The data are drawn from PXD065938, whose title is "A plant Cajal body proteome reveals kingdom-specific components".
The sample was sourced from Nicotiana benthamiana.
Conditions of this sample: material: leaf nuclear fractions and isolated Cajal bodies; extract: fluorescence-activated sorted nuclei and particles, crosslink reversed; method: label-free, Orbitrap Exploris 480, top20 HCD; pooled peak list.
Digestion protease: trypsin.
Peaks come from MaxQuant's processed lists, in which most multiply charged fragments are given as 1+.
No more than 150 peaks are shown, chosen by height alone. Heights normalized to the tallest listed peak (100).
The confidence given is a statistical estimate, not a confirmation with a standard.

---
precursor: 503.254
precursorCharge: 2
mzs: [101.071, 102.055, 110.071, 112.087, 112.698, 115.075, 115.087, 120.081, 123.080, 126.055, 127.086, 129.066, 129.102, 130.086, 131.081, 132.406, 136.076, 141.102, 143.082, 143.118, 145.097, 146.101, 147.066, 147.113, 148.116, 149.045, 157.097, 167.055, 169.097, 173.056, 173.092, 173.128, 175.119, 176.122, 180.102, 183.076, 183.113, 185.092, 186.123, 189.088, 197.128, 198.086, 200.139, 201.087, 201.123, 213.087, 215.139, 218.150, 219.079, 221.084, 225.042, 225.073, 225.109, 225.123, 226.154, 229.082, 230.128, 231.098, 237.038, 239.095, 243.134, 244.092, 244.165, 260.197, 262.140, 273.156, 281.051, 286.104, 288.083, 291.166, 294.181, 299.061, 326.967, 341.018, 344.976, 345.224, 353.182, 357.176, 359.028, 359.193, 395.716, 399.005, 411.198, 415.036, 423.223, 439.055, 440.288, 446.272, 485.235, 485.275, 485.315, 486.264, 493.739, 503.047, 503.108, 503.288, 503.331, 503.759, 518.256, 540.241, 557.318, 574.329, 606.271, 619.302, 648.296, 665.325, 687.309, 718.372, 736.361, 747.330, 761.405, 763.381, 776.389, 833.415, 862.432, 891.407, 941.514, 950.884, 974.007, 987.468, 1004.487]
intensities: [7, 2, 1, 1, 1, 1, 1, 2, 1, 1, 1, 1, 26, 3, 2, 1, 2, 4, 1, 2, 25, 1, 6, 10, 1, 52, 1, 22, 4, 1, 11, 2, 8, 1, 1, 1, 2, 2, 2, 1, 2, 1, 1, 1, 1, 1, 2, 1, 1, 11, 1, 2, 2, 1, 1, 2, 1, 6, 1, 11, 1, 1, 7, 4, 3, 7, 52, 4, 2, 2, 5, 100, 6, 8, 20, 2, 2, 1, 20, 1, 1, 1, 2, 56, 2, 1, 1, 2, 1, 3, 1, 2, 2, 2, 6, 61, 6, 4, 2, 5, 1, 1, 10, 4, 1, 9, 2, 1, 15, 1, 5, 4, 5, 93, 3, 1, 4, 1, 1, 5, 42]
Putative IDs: {"TAPANQEFK": "near certain"}
Chemical formula: C44H68N12O15
Matched intensity: 25%
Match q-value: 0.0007
Residues the ladder does not order: T1-A2, N5-Q6
Assigned peaks: 147.11 is y1; 294.18 is y2; 423.22 is y3; 665.33 is y5; 736.36 is y6; 833.42 is y7; 173.09 is b2; 129.10 is y1-H2O; 130.09 is y1-NH3; 648.30 is y5-NH3; 145.10 is a2; 411.20 is internal PANQ; 540.24 is internal PANQE; 687.31 is internal PANQEF; 101.07 is Q immonium; 102.06 is E immonium; 120.08 is F immonium; 146.10 is a2 iso1; 148.12 is y1 iso1